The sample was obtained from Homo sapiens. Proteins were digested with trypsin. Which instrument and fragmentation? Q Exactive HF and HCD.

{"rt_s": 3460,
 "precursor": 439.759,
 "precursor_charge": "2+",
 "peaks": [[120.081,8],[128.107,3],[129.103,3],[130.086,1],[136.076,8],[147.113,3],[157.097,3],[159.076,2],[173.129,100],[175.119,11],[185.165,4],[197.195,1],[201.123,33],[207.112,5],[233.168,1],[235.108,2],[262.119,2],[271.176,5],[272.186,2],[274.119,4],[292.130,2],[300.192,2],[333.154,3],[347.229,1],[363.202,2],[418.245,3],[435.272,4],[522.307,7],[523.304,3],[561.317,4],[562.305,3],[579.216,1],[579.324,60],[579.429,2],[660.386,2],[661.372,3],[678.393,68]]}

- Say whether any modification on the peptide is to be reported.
  No, none to report.

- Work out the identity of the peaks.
    175.119 y1 +R
  435.272 y3 +FI
  522.307 y4 +S
  579.324 y5 +G
  678.393 y6 +V
  201.123 b2 +SL
  300.192 b3 +V
  271.176 y2-NH3
  418.245 y3-NH3
  561.317 y5-H2O
  660.386 y6-H2O
  661.372 y6-NH3
  173.129 a2
  129.103 int(VG-CO)
  157.097 int(VG)
  207.112 int(SF-CO)
  235.108 int(SF)
  274.119 int(GSF-H2O)
  292.130 int(GSF)
  120.081 imm(F)

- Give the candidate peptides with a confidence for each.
    SLVGSFIR - very high, 99%

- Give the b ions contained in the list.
  b2 and b3.

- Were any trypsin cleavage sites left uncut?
  It has none.